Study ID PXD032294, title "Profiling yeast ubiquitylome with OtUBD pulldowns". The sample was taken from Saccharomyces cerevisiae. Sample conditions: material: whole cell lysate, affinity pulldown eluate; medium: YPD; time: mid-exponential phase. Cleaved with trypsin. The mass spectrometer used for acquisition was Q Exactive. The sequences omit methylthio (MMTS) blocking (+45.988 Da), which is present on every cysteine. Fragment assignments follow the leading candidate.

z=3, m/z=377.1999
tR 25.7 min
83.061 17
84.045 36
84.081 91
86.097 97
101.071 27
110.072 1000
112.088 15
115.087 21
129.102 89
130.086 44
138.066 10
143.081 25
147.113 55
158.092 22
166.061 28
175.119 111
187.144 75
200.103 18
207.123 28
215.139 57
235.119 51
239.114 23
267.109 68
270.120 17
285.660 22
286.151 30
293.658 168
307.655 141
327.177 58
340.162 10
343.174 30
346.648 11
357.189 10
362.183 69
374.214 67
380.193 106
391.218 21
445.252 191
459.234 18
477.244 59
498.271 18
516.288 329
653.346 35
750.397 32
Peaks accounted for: 175.119 is y1 +R, 374.214 is y3 +AQ, 445.252 is y4 +A, 516.288 is y5 +A, 653.346 is y6 +H, 327.177 is y6²⁺, 750.397 is y7 +P, 267.109 is b2 +HE, 380.193 is b3 +I, 477.244 is b4 +P, 307.655 is b5²⁺ +H, 343.174 is b6²⁺ +A, 158.092 is y1-NH3, 286.151 is y2-NH3, 357.189 is y3-NH3, 362.183 is b3-H2O, 459.234 is b4-H2O, 239.114 is a2, 115.087 is int AA-CO, 143.081 is int AA, 200.103 is int AQ, 207.123 is int PH-CO, 235.119 is int PH, 84.045 is immonium E-H2O, 86.097 is immonium L/I, 101.071 is immonium Q, 110.072 is immonium H, 112.088 is immonium R-NH3
Candidate: HEIPHAAAQR
ID confidence: confident, 99%
Elemental formula: C48H76N18O14
Explained intensity: 79%
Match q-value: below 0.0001
Taxon: Saccharomyces cerevisiae
Order not fixed by the main ion series: H1-E2, A8-Q9